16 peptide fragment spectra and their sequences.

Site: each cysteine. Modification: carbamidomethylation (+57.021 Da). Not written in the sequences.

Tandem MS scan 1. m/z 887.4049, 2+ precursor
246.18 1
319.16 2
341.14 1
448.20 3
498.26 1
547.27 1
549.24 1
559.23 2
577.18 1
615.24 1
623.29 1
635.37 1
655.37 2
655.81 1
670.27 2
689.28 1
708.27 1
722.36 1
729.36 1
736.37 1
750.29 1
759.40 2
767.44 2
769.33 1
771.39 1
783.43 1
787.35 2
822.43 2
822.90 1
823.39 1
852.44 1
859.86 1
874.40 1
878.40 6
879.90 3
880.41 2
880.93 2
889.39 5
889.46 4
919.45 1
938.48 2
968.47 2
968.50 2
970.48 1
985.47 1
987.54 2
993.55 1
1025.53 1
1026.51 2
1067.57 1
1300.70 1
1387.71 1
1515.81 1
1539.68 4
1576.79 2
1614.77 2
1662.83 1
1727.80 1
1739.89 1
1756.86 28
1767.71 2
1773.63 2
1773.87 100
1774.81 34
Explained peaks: [(246.18, "y2"), (635.37, "y5"), (708.27, "b12^2+"), (878.40, "p-H2O^2+"), (938.48, "y8"), (1025.53, "y9")]
Best match: EGYDFHSSSEFEIVK
Probability correct: 0.90

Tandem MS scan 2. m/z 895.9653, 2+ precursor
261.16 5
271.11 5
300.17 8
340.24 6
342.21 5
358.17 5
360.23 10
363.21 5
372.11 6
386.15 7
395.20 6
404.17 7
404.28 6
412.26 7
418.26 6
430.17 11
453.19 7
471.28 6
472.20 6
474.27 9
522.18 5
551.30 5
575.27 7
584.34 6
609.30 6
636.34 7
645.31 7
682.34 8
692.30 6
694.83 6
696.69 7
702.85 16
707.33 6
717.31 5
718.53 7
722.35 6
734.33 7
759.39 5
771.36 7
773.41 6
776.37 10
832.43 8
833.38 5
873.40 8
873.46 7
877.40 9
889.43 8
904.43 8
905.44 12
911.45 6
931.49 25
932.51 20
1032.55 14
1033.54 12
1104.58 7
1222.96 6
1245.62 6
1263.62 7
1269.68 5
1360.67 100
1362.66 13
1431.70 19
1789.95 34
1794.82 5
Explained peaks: [(342.21, "b3-H2O"), (360.23, "b3"), (430.17, "int(PCAT)"), (759.39, "b7"), (931.49, "y8"), (1032.55, "y9"), (1245.62, "y11-H2O"), (1263.62, "y11"), (1360.67, "y12"), (1431.70, "y13")]
Best match: FVLAPCATPAEAFIQR
Probability correct: 0.90

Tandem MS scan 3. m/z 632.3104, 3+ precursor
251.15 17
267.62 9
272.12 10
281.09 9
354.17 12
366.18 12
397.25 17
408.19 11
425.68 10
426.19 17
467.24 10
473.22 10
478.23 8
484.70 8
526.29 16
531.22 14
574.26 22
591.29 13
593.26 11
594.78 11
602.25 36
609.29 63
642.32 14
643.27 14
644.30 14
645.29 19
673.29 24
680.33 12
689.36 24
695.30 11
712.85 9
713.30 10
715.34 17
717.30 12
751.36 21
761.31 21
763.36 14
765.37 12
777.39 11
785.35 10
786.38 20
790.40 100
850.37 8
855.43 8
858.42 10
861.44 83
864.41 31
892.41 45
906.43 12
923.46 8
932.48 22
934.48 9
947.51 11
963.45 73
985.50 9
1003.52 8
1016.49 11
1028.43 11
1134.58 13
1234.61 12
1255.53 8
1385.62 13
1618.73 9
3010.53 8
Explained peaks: [(251.15, "b2"), (366.18, "b3"), (397.25, "y3"), (473.22, "b9-H2O^2+"), (526.29, "y4"), (591.29, "b5-H2O"), (594.78, "b12-H2O^2+"), (609.29, "b5"), (689.36, "y5"), (763.36, "b7"), (765.37, "y14^2+"), (790.40, "y6"), (861.44, "y7"), (864.41, "a8"), (892.41, "b8"), (932.48, "y8"), (963.45, "b9"), (985.50, "y9-H2O"), (1003.52, "y9"), (1016.49, "b10-H2O"), (1618.73, "b15-NH3")]
Best match: LHDKDPGEAAATYEHIK
Probability correct: 0.99

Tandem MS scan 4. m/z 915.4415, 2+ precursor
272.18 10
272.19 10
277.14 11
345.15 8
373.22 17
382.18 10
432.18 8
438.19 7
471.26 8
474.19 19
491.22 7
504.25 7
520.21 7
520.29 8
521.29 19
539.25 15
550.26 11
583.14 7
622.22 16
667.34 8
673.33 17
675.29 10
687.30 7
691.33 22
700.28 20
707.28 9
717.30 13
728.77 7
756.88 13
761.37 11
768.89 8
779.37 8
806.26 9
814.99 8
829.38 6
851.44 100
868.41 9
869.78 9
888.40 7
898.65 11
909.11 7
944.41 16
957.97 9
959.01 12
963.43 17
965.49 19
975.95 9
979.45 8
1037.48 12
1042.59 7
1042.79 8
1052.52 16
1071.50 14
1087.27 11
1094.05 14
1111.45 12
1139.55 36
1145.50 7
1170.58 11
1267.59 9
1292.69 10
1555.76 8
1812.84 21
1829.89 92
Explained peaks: [(272.18, "y2"), (345.15, "b3-H2O"), (373.22, "y3"), (474.19, "b4-NH3"), (491.22, "b4"), (520.29, "y4"), (667.34, "y5"), (673.33, "b6-H2O"), (691.33, "b6"), (768.89, "y14-H2O^2+"), (851.44, "y7"), (965.49, "y8"), (979.45, "b9"), (1052.52, "y9"), (1139.55, "y10"), (1145.50, "b11-H2O"), (1829.89, "p")]
Best match: FQSQSLSSNPSFFTPR
Probability correct: 0.99

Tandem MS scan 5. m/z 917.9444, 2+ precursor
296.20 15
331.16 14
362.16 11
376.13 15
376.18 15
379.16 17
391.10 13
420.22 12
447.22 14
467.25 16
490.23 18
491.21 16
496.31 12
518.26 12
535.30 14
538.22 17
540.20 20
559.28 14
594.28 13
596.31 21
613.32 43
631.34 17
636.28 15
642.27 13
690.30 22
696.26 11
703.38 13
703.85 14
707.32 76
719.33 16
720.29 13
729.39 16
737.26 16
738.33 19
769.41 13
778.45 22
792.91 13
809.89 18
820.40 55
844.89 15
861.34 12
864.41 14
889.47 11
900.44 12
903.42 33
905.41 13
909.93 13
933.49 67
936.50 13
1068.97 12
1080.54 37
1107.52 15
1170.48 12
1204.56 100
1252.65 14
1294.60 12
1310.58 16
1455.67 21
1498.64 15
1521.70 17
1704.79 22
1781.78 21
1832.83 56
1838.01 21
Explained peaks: [(296.20, "b3-H2O"), (376.18, "y3"), (490.23, "y4"), (594.28, "y11-NH3^2+"), (613.32, "b6-H2O"), (631.34, "b6"), (903.42, "y8"), (1107.52, "y10"), (1204.56, "y11"), (1521.70, "y14"), (1704.79, "y16-NH3")]
Best match: LTVTDTPGFGDQINNDK
Probability correct: 0.90

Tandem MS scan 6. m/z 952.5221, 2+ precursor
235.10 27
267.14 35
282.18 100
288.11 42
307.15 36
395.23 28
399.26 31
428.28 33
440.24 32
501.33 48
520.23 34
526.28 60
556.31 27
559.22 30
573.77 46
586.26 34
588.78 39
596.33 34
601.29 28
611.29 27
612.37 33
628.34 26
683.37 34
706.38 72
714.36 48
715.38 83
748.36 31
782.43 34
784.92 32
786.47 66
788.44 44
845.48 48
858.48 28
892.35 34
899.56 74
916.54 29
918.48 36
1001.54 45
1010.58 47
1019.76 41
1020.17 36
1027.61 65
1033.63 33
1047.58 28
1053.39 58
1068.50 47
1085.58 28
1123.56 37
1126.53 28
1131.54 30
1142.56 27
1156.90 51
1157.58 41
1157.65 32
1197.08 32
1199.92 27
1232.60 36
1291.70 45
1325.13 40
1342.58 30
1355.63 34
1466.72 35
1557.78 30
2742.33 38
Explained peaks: [(282.18, "b3-H2O"), (399.26, "b4"), (501.33, "y5"), (596.33, "b7-H2O"), (683.37, "b8-H2O"), (782.43, "b9-H2O"), (845.48, "y8"), (916.54, "y9"), (1047.58, "y10")]
Best match: VSIVGTGSVGMACAIGIIAK
Probability correct: 0.90

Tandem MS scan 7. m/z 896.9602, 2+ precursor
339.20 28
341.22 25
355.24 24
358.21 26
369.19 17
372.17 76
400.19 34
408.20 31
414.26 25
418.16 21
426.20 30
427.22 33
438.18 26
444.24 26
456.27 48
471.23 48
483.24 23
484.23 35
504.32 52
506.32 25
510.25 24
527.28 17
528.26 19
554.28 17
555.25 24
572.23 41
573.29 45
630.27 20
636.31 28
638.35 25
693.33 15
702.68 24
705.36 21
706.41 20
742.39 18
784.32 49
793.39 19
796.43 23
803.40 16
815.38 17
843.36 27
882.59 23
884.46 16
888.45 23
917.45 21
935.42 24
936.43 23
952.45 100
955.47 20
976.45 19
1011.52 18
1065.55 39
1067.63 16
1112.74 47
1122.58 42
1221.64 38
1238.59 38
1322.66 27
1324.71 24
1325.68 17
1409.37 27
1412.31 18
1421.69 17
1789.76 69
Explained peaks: [(372.17, "b3"), (471.23, "b4"), (504.32, "y4"), (555.25, "b5-NH3"), (888.45, "p-NH3^2+"), (935.42, "y8-NH3"), (952.45, "y8"), (1065.55, "y9"), (1122.58, "y10"), (1221.64, "y11"), (1322.66, "y12")]
Best match: ANWVTVGICSSNPIFK
Probability correct: 0.90

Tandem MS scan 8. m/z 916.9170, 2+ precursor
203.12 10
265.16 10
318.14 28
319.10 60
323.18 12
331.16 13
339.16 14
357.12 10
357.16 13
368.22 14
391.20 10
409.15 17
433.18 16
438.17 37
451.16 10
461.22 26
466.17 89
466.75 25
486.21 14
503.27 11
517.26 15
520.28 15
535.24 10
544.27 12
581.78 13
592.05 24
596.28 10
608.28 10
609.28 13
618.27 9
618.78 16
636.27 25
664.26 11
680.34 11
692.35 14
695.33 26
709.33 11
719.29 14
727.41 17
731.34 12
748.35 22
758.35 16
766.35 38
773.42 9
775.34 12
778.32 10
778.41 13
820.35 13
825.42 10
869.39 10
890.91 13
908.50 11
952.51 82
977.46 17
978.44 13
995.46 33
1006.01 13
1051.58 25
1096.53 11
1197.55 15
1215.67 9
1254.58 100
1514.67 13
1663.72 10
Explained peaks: [(319.10, "b2"), (331.16, "int(TTQ)"), (438.17, "a3"), (461.22, "y4"), (466.17, "b3"), (608.28, "y5"), (618.27, "b5-H2O"), (618.78, "y12-H2O^2+"), (636.27, "b5"), (695.33, "y6"), (719.29, "b6-H2O"), (748.35, "y7-H2O"), (766.35, "y7"), (820.35, "b7-H2O"), (977.46, "y9-H2O"), (978.44, "y9-NH3"), (995.46, "y9"), (1096.53, "y10"), (1197.55, "y11"), (1254.58, "y12")]
Best match: (+42.01)-M(+15.99)EFLGTTQTASFCGPK
Probability correct: 0.99

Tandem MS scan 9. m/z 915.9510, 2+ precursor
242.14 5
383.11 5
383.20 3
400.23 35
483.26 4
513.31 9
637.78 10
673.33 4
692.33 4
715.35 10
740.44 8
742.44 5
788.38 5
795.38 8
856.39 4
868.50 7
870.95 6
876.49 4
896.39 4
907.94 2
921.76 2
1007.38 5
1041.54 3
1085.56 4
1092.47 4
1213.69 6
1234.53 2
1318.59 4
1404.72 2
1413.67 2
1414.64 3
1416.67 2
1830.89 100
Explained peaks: [(400.23, "y4"), (513.31, "y5"), (740.44, "y8"), (795.38, "y15^2+"), (868.50, "y9"), (1318.59, "b12"), (1413.67, "b13-H2O"), (1414.64, "b13-NH3"), (1830.89, "p")]
Best match: IQCGCKDTQGGLIPAGR
Probability correct: 0.90

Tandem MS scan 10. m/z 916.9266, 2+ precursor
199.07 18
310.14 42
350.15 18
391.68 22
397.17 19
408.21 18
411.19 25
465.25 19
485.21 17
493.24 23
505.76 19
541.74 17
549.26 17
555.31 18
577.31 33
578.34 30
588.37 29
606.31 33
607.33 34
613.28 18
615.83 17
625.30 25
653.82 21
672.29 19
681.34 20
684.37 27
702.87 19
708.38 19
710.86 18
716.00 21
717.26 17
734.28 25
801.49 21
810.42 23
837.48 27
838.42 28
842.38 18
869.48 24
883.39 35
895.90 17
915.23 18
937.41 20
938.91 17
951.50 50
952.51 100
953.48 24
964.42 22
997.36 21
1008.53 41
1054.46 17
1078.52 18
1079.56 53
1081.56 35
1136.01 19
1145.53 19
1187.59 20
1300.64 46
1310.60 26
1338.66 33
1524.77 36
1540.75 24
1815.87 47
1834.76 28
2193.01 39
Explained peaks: [(577.31, "y5"), (717.26, "b6-NH3"), (734.28, "b6"), (837.48, "y7"), (952.51, "y8"), (1081.56, "y9-H2O"), (1300.64, "y11")]
Best match: M(+15.99)EQQNSFDFLTDITK
Probability correct: 0.90

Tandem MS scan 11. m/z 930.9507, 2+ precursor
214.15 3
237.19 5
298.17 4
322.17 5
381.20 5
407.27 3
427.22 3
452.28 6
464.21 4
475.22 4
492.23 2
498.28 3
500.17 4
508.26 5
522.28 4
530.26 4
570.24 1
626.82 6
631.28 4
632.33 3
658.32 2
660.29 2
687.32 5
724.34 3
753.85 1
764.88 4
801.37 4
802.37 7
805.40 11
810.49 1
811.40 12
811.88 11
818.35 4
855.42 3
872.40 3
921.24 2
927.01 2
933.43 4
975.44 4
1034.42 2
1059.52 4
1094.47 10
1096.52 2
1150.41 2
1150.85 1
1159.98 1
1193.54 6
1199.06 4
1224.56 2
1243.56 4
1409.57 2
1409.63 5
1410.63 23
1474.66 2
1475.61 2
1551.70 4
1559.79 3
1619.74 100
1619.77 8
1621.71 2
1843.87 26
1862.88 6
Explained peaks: [(214.15, "a2"), (452.28, "b4"), (492.23, "y4"), (801.37, "y14-H2O^2+"), (805.40, "y7"), (1094.47, "y9"), (1193.54, "y10"), (1224.56, "b11-NH3"), (1619.74, "y14")]
Best match: QIPLSEVCEGQKDTEK
Probability correct: 0.90

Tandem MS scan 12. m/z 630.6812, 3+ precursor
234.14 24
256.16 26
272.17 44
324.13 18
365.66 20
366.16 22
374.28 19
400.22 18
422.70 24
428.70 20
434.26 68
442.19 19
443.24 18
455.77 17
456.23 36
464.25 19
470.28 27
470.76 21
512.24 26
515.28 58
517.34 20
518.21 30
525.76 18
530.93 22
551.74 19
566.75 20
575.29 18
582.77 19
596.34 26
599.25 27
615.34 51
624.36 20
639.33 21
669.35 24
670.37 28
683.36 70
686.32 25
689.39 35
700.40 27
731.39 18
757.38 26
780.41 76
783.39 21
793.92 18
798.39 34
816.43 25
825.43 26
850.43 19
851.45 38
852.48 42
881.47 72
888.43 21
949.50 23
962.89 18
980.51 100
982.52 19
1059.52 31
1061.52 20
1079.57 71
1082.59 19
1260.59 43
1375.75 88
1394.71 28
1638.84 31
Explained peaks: [(234.14, "y2"), (400.22, "int(QASL)"), (434.26, "y4"), (455.77, "b9^2+"), (515.28, "b5"), (615.34, "y6-H2O"), (683.36, "b7"), (780.41, "y7"), (851.45, "y8"), (881.47, "y17^2+"), (980.51, "y9"), (1079.57, "y10"), (1375.75, "y13")]
Best match: KISADPAKVEAFQASLSK
Probability correct: 0.90

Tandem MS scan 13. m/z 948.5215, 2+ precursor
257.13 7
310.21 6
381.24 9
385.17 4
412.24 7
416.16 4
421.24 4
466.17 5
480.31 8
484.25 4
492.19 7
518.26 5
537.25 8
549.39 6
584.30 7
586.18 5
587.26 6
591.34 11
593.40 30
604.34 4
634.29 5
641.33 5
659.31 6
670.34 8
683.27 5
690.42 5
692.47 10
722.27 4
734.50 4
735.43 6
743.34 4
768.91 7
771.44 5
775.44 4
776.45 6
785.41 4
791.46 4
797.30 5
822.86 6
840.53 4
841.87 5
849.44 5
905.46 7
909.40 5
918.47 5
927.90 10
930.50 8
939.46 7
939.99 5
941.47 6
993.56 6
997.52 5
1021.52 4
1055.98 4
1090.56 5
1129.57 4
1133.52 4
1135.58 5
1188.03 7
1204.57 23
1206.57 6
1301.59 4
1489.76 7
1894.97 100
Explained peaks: [(480.31, "b5"), (593.40, "b6"), (604.34, "y5"), (692.47, "b7"), (918.47, "y8"), (939.99, "p-NH3^2+"), (1204.57, "y11")]
Best match: VPVIALVGNDAGWTQISR
Probability correct: 0.90

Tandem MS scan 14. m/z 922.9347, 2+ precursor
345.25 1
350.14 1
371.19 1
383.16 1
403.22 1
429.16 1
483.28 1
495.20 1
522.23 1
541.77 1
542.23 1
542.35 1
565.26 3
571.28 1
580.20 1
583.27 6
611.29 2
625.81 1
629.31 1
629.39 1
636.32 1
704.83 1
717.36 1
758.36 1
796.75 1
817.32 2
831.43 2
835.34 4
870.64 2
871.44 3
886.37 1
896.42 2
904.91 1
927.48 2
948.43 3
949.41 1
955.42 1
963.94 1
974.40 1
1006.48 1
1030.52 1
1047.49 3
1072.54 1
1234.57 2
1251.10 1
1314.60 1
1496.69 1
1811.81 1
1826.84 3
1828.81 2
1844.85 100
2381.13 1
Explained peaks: [(565.26, "y5-H2O"), (583.27, "y5"), (629.31, "b5"), (758.36, "b6"), (871.44, "b7"), (974.40, "y8"), (1496.69, "b12")]
Best match: RTEIEEIFEDFSSDK
Probability correct: 0.90

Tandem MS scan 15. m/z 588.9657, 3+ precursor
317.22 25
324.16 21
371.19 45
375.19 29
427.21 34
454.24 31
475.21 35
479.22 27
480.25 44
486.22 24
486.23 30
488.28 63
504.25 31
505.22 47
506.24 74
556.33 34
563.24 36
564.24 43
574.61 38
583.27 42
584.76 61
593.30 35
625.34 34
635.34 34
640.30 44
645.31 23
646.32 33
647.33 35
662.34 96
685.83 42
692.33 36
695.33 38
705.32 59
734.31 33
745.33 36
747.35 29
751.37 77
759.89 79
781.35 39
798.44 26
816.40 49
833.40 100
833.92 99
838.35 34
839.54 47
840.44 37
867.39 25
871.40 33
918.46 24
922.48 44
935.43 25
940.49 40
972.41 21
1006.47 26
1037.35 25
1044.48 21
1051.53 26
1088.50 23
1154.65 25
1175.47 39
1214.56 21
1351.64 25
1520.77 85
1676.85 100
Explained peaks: [(317.22, "y3"), (488.28, "y5"), (645.31, "y7-NH3"), (646.32, "y12^2+"), (662.34, "y7"), (751.37, "y14-NH3^2+"), (759.89, "y14^2+"), (833.40, "y15^2+"), (922.48, "b8-H2O"), (940.49, "b8")]
Best match: VFINHLDTYSSGNIGK
Probability correct: 0.90

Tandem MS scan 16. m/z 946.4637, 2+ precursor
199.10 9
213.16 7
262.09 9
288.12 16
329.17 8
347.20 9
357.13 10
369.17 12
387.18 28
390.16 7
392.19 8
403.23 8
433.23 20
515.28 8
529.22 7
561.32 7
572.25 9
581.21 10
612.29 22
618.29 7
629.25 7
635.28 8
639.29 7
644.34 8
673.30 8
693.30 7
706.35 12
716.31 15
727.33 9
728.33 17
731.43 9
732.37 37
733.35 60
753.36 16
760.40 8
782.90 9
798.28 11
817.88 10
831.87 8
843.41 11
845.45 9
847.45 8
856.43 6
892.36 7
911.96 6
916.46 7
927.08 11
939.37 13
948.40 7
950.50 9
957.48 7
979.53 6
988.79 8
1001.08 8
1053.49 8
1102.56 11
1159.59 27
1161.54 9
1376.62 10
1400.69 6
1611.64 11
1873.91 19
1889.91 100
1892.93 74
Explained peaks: [(433.23, "y4"), (618.29, "y6-NH3"), (716.31, "b6-NH3"), (732.37, "y7"), (733.35, "b6"), (845.45, "y8"), (1102.56, "y10"), (1159.59, "y11")]
Best match: LYNENVGEQLPMASQAK
Probability correct: 0.90

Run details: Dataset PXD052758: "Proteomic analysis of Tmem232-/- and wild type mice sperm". Biological source: Mus musculus. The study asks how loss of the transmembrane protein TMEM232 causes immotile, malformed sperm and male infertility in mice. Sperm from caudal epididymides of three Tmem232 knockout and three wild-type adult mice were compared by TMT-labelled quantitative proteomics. The enzyme used for digestion was trypsin. The instrument was timsTOF Pro. Note that fragments of known charge are reported as if singly charged.